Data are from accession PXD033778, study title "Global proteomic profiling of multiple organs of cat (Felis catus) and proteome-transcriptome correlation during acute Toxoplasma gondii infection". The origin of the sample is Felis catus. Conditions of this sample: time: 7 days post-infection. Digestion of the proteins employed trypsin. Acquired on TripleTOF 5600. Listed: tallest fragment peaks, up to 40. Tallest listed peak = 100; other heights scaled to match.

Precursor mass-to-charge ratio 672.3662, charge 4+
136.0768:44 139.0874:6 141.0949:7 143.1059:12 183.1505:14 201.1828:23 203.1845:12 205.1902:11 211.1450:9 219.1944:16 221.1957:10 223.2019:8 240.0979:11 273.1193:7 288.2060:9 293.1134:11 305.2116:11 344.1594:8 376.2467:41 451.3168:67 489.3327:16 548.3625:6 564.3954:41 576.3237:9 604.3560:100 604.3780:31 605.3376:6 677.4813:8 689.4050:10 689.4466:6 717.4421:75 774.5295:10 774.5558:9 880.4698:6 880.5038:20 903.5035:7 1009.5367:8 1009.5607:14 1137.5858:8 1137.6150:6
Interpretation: (+304.21)-AIDIYEQVGTNAMDSPLLK(+304.21), very strong
Elemental formula: C105[13C]14H196N28[15N]2O37S | Calculated mass: 2685.4509 Da | Explained intensity: 66% | Bonds covered: 11 of 18 | Source protein: NSF attachment protein alpha (NAPA, A0ABI8AB29) | Protein positions: 191-209 | Taxon: Felis catus | Measured neutral mass: 2685.436 Da | Stretches of unproven order: V8-S15
Identified fragments:
136.0768 44 immonium Y
139.0874 6 unassigned
141.0949 7 unassigned
143.1059 12 unassigned
183.1505 14 unassigned
201.1828 23 unassigned
203.1845 12 unassigned
205.1902 11 unassigned
211.1450 9 int(PL)
219.1944 16 unassigned
221.1957 10 unassigned
223.2019 8 unassigned
240.0979 11 unassigned
273.1193 7 int(GTN)
288.2060 9 unassigned
293.1134 11 int(YE)
305.2116 11 cleaved tag
344.1594 8 unassigned
376.2467 41 b1
451.3168 67 y1
489.3327 16 b2
548.3625 6 unassigned
564.3954 41 y2
576.3237 9 unassigned
604.3560 100 b3
604.3780 31 unassigned
605.3376 6 unassigned
677.4813 8 y3
689.4050 10 unassigned
689.4466 6 a4
717.4421 75 b4
774.5295 10 y4
774.5558 9 unassigned
880.4698 6 unassigned
880.5038 20 b5
903.5035 7 unassigned
1009.5367 8 unassigned
1009.5607 14 b6
1137.5858 8 unassigned
1137.6150 6 b7